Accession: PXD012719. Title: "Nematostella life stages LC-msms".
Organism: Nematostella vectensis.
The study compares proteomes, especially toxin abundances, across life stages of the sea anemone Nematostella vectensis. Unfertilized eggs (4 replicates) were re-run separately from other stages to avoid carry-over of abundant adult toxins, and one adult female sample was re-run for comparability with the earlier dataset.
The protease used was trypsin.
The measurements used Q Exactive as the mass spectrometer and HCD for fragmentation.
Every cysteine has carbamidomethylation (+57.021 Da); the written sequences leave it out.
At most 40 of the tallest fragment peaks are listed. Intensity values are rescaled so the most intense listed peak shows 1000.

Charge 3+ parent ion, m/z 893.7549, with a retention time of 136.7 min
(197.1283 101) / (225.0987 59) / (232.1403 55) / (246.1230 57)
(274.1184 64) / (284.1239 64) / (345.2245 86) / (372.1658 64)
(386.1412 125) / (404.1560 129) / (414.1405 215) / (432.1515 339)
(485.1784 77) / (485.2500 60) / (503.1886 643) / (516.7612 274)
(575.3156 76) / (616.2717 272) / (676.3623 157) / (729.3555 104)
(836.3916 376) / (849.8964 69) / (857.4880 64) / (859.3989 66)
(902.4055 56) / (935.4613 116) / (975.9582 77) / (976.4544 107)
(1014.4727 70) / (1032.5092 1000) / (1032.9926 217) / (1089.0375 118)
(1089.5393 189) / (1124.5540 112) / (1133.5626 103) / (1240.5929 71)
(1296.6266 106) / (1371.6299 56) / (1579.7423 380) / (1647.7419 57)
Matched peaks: y2 232.1403 | y3 345.2245 | y5 575.3156 | y6 676.3623 | y7 836.3916 | y8 935.4613 | y9 1032.5092 | y9²⁺ 516.7612 | y10 1133.5626 | y11 1296.6266 | y14 1579.7423 | y17²⁺ 975.9582 | y19²⁺ 1089.0375 | y20²⁺ 1124.5540 | b3 432.1515 | b4 503.1886 | b5 616.2717 | b6 729.3555 | b14 1647.7419 | y15-H2O²⁺ 849.8964 | b3-H2O 414.1405 | b4-H2O 485.1784 | a3 404.1560 | PV internal 197.1283 | SH internal 225.0987 | SW-CO internal 246.1230 | SW internal 274.1184 | PAD internal 284.1239 | FSH internal 372.1658 | LFSH internal 485.2500 | y17²⁺ iso1 976.4544 | y19²⁺ iso1 1089.5393
Match: [Carbamyl]-DSWAILFSHPADYTPVCTTELGR
Confidence: 85%
Mods: carbamylation on the N-terminus
Formula: C119H175N31O38S
Monoisotopic mass: 2678.2435 Da
Bonds covered: 14 of 22
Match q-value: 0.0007
Source protein: Thioredoxin domain-containing protein (NEMVEDRAFT_v1g234225, A7RMT9)
Species: Nematostella vectensis